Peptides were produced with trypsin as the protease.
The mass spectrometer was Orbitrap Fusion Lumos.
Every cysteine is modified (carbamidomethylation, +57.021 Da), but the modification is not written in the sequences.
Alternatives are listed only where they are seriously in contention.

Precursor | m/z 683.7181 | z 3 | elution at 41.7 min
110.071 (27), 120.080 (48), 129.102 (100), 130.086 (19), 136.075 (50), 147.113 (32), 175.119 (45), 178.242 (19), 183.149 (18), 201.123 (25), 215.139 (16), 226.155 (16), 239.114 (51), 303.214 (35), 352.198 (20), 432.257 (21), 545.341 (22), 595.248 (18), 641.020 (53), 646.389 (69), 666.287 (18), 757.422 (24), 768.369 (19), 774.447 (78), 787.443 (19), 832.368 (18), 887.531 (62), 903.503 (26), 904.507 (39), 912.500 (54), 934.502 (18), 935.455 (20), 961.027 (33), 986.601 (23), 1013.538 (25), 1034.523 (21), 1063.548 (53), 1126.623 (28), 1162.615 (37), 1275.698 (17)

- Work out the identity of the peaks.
  120.080 → imm(F)
136.075 → imm(Y)
175.119 → y1
215.139 → int(IT)
226.155 → b2
303.214 → y2
432.257 → y3
545.341 → y4
641.020 → y16³⁺
646.389 → y5
757.422 → y6-NH3
774.447 → y6
787.443 → b7
887.531 → y7
912.500 → y15²⁺
934.502 → b8
961.027 → y16²⁺
986.601 → y8
1063.548 → b9
1162.615 → b10
1275.698 → b11

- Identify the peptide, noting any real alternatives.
    KPPITYSFEVLQTIEKR - near certain